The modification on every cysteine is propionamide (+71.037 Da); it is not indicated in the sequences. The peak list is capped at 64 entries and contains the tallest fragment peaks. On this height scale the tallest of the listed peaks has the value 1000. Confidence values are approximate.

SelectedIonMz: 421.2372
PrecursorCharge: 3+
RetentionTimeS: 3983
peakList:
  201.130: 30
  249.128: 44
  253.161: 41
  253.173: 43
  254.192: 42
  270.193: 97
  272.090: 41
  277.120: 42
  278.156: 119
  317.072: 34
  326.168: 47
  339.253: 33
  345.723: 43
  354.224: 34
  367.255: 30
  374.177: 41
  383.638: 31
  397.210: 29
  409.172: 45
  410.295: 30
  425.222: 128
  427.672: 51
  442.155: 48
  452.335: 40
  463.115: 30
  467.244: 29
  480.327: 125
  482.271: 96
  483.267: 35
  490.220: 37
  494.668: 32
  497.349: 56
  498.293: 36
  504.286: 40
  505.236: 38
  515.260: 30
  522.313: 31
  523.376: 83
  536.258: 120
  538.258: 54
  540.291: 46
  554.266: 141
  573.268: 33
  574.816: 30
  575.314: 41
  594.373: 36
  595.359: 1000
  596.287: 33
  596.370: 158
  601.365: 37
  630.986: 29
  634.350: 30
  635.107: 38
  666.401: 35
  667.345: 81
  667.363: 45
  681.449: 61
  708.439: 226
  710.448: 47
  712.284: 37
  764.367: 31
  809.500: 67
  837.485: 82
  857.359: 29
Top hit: LRPLDIEFMK
Probability: 0.50
Close rivals: LRPLDLEFMK 0.50
Leucine and isoleucine cannot be told apart here.
Measured neutral mass: 1260.690 Da
Annotation under the best match:
* 253.161 = b2-NH3
* 270.193 = b2
* 277.120 = internal EF
* 278.156 = y2
* 339.253 = a3
* 345.723 = b6-H2O^2+
* 425.222 = y3
* 452.335 = a4
* 480.327 = b4
* 482.271 = internal RPLD
* 536.258 = y4-H2O
* 554.266 = y4
* 574.816 = y9^2+
* 575.314 = y9^2+ M+1
* 595.359 = b5
* 667.345 = y5
* 708.439 = b6
* 764.367 = y6-H2O
* 837.485 = b7

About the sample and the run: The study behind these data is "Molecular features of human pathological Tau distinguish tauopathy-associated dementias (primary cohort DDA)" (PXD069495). This sample is of Homo sapiens origin. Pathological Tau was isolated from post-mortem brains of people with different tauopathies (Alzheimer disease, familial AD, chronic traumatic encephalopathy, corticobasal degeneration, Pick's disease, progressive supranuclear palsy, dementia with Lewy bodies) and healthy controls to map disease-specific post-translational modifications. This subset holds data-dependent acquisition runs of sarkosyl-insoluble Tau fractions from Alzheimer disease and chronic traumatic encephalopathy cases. The protease used was trypsin. The measurements were made on timsTOF Pro.